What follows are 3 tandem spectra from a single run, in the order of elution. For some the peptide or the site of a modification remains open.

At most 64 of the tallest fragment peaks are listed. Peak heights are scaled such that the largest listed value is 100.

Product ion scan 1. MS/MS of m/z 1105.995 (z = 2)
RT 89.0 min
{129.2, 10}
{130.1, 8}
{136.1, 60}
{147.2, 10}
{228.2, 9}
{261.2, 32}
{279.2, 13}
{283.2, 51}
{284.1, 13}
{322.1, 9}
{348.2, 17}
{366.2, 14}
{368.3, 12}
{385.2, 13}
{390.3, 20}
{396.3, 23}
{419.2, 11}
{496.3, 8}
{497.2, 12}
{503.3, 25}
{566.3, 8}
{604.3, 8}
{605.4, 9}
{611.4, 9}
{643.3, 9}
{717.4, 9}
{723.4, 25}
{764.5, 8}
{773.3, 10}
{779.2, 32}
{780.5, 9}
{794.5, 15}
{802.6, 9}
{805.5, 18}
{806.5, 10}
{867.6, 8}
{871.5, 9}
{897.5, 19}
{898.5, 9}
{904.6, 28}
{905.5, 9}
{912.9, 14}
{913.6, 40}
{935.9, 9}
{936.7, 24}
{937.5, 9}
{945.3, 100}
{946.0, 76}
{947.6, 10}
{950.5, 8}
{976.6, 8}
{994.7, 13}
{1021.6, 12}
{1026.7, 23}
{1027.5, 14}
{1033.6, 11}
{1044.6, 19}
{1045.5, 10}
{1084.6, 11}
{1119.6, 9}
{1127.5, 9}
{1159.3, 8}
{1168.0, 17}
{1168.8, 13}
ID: SAYPGQITSN[+0.9840]M[+15.9949]FCAGYLEGGK (0.65) or SAYPGQITSNM[+15.9949]FCAGYLEGGK via the M+1 peak (0.20) or another sequence or form (0.15)
A deamidated peptide is hard to tell from a heavier isotope of the unmodified one.
Organism: Bos taurus; Observed mass: 2209.975 Da
Ions assigned for the first candidate:
{129.2, 10} = y1-H2O
{130.1, 8} = n/a
{136.1, 60} = Imm-Y
{147.2, 10} = y1
{228.2, 9} = n/a
{261.2, 32} = y3
{279.2, 13} = n/a
{283.2, 51} = n/a
{284.1, 13} = n/a
{322.1, 9} = b3
{348.2, 17} = n/a
{366.2, 14} = n/a
{368.3, 12} = n/a
{385.2, 13} = n/a
{390.3, 20} = y4
{396.3, 23} = n/a
{419.2, 11} = b4
{496.3, 8} = n/a
{497.2, 12} = n/a
{503.3, 25} = y5
{566.3, 8} = n/a
{604.3, 8} = b6
{605.4, 9} = n/a
{611.4, 9} = n/a
{643.3, 9} = n/a
{717.4, 9} = b7
{723.4, 25} = y7
{764.5, 8} = n/a
{773.3, 10} = n/a
{779.2, 32} = n/a
{780.5, 9} = n/a
{794.5, 15} = y8
{802.6, 9} = n/a
{805.5, 18} = n/a
{806.5, 10} = n/a
{867.6, 8} = n/a
{871.5, 9} = n/a
{897.5, 19} = y9
{898.5, 9} = y9 iso1
{904.6, 28} = n/a
{905.5, 9} = b9
{912.9, 14} = n/a
{913.6, 40} = n/a
{935.9, 9} = n/a
{936.7, 24} = n/a
{937.5, 9} = n/a
{945.3, 100} = y18 2+
{946.0, 76} = n/a
{947.6, 10} = n/a
{950.5, 8} = n/a
{976.6, 8} = n/a
{994.7, 13} = n/a
{1021.6, 12} = n/a
{1026.7, 23} = n/a
{1027.5, 14} = n/a
{1033.6, 11} = n/a
{1044.6, 19} = y10
{1045.5, 10} = y10 iso1
{1084.6, 11} = n/a
{1119.6, 9} = n/a
{1127.5, 9} = n/a
{1159.3, 8} = n/a
{1168.0, 17} = n/a
{1168.8, 13} = n/a

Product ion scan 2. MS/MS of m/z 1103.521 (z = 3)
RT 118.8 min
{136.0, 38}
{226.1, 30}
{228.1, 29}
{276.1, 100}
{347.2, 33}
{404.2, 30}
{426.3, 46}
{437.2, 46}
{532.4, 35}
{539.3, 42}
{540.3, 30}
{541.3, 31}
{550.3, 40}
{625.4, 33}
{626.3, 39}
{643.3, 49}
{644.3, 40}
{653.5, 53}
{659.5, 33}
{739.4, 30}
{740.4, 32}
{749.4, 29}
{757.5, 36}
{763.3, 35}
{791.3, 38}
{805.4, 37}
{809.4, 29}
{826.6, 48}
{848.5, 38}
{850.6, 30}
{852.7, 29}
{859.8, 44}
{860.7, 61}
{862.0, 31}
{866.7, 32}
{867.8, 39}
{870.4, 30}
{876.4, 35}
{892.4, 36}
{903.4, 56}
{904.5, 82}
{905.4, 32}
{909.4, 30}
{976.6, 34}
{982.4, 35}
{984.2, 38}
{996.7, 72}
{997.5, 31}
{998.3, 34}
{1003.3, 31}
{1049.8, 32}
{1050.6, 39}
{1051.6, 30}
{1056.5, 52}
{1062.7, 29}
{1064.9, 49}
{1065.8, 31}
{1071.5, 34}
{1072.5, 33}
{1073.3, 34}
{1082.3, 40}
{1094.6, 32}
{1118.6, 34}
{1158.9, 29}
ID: GFAVLEYETAEMAEEAQQQADGLSLGGSHLR via the M+1 peak (0.65) or GFAVLEYETAEMAEEAQQ(deam)QADGLSLGGSHLR (0.05) or GFAVLEYETAEMAEEAQQQ(deam)ADGLSLGGSHLR (0.05) or GFAVLEYETAEMAEEAQ(deam)QQADGLSLGGSHLR (0.05)
Organism: Homo sapiens; Observed mass: 3307.541 Da (M+1 peak)
Ions assigned for the first candidate:
{136.0, 38} = Imm-Y
{226.1, 30} = n/a
{228.1, 29} = n/a
{276.1, 100} = b3
{347.2, 33} = n/a
{404.2, 30} = n/a
{426.3, 46} = n/a
{437.2, 46} = n/a
{532.4, 35} = n/a
{539.3, 42} = n/a
{540.3, 30} = n/a
{541.3, 31} = n/a
{550.3, 40} = n/a
{625.4, 33} = n/a
{626.3, 39} = y6
{643.3, 49} = n/a
{644.3, 40} = n/a
{653.5, 53} = n/a
{659.5, 33} = n/a
{739.4, 30} = y7
{740.4, 32} = n/a
{749.4, 29} = n/a
{757.5, 36} = n/a
{763.3, 35} = n/a
{791.3, 38} = n/a
{805.4, 37} = n/a
{809.4, 29} = y8-NH3
{826.6, 48} = y8
{848.5, 38} = n/a
{850.6, 30} = n/a
{852.7, 29} = n/a
{859.8, 44} = n/a
{860.7, 61} = n/a
{862.0, 31} = n/a
{866.7, 32} = n/a
{867.8, 39} = n/a
{870.4, 30} = n/a
{876.4, 35} = n/a
{892.4, 36} = n/a
{903.4, 56} = n/a
{904.5, 82} = n/a
{905.4, 32} = n/a
{909.4, 30} = b8
{976.6, 34} = n/a
{982.4, 35} = n/a
{984.2, 38} = y19 2+
{996.7, 72} = y10
{997.5, 31} = y10 iso1
{998.3, 34} = n/a
{1003.3, 31} = n/a
{1049.8, 32} = y20 2+
{1050.6, 39} = n/a
{1051.6, 30} = n/a
{1056.5, 52} = n/a
{1062.7, 29} = n/a
{1064.9, 49} = n/a
{1065.8, 31} = n/a
{1071.5, 34} = n/a
{1072.5, 33} = n/a
{1073.3, 34} = n/a
{1082.3, 40} = n/a
{1094.6, 32} = n/a
{1118.6, 34} = n/a
{1158.9, 29} = n/a

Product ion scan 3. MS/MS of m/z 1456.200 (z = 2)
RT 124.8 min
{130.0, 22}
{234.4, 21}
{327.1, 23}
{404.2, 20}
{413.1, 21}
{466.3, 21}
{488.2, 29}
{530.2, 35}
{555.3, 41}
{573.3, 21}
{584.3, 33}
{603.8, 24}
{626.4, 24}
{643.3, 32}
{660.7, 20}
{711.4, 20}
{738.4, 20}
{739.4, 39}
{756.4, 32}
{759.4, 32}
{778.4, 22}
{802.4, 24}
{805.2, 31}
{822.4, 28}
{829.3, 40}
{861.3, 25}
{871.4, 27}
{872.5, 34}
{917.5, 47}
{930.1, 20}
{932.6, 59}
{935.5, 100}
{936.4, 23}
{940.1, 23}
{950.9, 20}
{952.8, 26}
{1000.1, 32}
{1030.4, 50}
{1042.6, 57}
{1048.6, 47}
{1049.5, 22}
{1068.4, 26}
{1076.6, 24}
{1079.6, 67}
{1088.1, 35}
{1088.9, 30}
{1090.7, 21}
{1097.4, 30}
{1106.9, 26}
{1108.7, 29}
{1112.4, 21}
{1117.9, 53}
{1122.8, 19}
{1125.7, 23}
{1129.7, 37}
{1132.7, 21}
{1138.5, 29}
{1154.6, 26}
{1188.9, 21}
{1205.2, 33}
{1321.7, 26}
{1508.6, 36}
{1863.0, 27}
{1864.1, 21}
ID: EAGCSSETGLLPGSIFAPSGANSLLDMASK via the M+1 peak (0.90)
Organism: Homo sapiens; Observed mass: 2910.385 Da (M+1 peak)
Ions assigned:
{130.0, 22} = y1-NH3
{234.4, 21} = y2
{327.1, 23} = n/a
{404.2, 20} = n/a
{413.1, 21} = n/a
{466.3, 21} = n/a
{488.2, 29} = n/a
{530.2, 35} = n/a
{555.3, 41} = n/a
{573.3, 21} = n/a
{584.3, 33} = n/a
{603.8, 24} = n/a
{626.4, 24} = n/a
{643.3, 32} = n/a
{660.7, 20} = n/a
{711.4, 20} = n/a
{738.4, 20} = n/a
{739.4, 39} = n/a
{756.4, 32} = n/a
{759.4, 32} = n/a
{778.4, 22} = n/a
{802.4, 24} = n/a
{805.2, 31} = n/a
{822.4, 28} = b9
{829.3, 40} = n/a
{861.3, 25} = n/a
{871.4, 27} = n/a
{872.5, 34} = n/a
{917.5, 47} = b10-H2O
{930.1, 20} = n/a
{932.6, 59} = n/a
{935.5, 100} = b10
{936.4, 23} = b10 iso1
{940.1, 23} = n/a
{950.9, 20} = n/a
{952.8, 26} = n/a
{1000.1, 32} = n/a
{1030.4, 50} = b11-H2O
{1042.6, 57} = n/a
{1048.6, 47} = b11
{1049.5, 22} = n/a
{1068.4, 26} = n/a
{1076.6, 24} = n/a
{1079.6, 67} = n/a
{1088.1, 35} = n/a
{1088.9, 30} = n/a
{1090.7, 21} = n/a
{1097.4, 30} = n/a
{1106.9, 26} = y11
{1108.7, 29} = n/a
{1112.4, 21} = n/a
{1117.9, 53} = n/a
{1122.8, 19} = n/a
{1125.7, 23} = n/a
{1129.7, 37} = n/a
{1132.7, 21} = n/a
{1138.5, 29} = n/a
{1154.6, 26} = n/a
{1188.9, 21} = y24 2+
{1205.2, 33} = n/a
{1321.7, 26} = n/a
{1508.6, 36} = y15
{1863.0, 27} = y19
{1864.1, 21} = y19 iso1

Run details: Organism: Homo sapiens. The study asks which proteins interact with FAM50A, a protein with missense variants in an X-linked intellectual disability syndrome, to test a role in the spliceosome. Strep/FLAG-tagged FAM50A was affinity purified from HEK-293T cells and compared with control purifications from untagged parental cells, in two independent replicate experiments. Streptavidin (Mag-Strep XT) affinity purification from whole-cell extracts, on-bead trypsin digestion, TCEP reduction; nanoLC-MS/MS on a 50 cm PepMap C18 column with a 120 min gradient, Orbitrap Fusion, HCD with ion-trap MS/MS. Experimental condition: strain: HEK-293T/17; material: cells, whole-cell extract; extract: streptavidin affinity purification, on-bead tryptic digest. Proteolysis: trypsin. The fragmentation method was HCD, and the measurements were made on Orbitrap Fusion. MS2 resolution: low (0.5 m/z tolerance).